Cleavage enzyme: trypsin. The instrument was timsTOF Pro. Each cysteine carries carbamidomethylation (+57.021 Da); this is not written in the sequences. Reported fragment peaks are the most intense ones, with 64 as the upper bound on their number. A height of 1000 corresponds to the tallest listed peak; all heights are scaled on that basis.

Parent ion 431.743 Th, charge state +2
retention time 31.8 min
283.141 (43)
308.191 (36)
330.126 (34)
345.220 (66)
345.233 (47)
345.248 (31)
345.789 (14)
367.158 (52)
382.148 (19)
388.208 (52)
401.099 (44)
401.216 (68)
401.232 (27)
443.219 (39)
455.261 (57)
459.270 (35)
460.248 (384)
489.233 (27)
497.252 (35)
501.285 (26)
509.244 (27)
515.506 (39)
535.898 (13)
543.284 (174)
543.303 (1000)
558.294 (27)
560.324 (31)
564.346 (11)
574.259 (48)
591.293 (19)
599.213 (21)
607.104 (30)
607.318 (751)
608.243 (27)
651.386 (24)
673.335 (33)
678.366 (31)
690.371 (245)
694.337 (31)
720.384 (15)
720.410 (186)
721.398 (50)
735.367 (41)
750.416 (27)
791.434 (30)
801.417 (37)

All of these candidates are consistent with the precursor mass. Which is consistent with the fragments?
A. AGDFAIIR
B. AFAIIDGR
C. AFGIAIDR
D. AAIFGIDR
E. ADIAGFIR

The answer is D, AAIFGIDR. Matched b and y ions: 1 for A, 2 for B, 2 for C, 4 for D and 1 for E.

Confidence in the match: 0.95
Peak identities:
m/z 443.22: y4-NH3+
m/z 460.25: b5+
m/z 607.32: y5+
m/z 720.41: y6+
m/z 791.43: y7+